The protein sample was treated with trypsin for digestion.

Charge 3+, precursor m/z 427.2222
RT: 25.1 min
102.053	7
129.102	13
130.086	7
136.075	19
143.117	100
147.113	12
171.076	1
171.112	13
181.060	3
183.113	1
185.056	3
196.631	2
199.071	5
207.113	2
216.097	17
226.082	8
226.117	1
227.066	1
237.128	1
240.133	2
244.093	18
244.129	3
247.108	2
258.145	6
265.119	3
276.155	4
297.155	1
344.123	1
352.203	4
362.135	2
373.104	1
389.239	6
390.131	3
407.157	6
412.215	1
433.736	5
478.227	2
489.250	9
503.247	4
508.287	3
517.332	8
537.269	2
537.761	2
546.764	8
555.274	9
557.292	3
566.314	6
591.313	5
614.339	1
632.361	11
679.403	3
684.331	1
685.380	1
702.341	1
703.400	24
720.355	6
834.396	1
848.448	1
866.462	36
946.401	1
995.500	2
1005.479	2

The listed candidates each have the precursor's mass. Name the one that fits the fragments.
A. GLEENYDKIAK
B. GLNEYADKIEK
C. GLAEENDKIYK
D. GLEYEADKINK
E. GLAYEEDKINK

B = GLNEYADKIEK. Matched b and y ions by option: 3 for A, 12 for B, 3 for C, 3 for D and 3 for E.

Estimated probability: 99%
Peaks accounted for: 129.102 y1-H2O, 130.086 y1-NH3, 136.075 immonium Y, 143.117 a2, 147.113 y1, 171.112 b2, 216.097 internal-NE-CO, 226.082 internal-NE-H2O, 244.093 internal-NE, 244.129 internal-DK, 258.145 y2-H2O, 276.155 y2, 352.203 y6 2+, 389.239 y3, 407.157 internal-NEY, 433.736 y7 2+, 478.227 internal-YADK, 489.250 y8-H2O 2+, 517.332 y4, 546.764 y9-NH3 2+, 555.274 y9 2+, 632.361 y5, 685.380 y6-H2O, 703.400 y6, 848.448 y7-H2O, 866.462 y7, 995.500 y8